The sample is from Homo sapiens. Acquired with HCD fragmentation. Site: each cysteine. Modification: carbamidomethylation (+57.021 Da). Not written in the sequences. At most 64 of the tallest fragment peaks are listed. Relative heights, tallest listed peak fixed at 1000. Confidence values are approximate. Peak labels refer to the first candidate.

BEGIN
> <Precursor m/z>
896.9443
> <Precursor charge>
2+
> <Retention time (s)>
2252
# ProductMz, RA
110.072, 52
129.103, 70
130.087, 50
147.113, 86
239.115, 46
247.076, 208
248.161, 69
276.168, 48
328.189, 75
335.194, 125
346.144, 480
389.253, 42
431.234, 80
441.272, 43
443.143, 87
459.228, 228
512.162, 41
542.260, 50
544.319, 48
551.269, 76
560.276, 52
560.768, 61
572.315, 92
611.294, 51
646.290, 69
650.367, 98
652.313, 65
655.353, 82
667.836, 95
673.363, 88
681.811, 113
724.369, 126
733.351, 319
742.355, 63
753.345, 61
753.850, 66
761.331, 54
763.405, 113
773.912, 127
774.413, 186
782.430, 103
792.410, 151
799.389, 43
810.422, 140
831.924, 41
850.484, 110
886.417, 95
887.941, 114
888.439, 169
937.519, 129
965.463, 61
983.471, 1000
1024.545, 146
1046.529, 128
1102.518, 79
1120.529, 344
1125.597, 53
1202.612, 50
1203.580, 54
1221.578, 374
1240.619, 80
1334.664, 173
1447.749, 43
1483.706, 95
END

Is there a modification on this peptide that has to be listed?
The answer is no.

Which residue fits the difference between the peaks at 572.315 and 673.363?
That is a gap of 101.048, so it matches threonine (T) (residue mass 101.048).

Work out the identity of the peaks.
y1 147.113, y2 248.161, y3 335.194, y5 551.269, y6 652.313, y7 799.389, y8 886.417, y9 983.471, y10 1120.529, y10(2+) 560.768, y11 1221.578, y11(2+) 611.294, y12 1334.664, y12(2+) 667.836, y13 1447.749, y14(2+) 773.912, b2 247.076, b3 346.144, b4 459.228, b5 572.315, b6 673.363, b7 810.422, y1-H2O 129.103, y1-NH3 130.087, y9-H2O 965.463, y10-H2O 1102.518, b6-H2O 655.353, b7-H2O 792.410, a4 431.234, a5 544.319, a7 782.430, precursor-H2O(2+) 887.941, precursor-NH3(2+) 888.439, int TH 239.115, int DVL 328.189, int DVLL 441.272, imm H 110.072, y14(2+) iso1 774.413

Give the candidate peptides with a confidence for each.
{"MDVLLTHPSFTSESTK": 0.99}

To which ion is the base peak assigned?
Ion y9 is the peak at m/z 983.471: the last 9 residues (PSFTSESTK), charge 1+.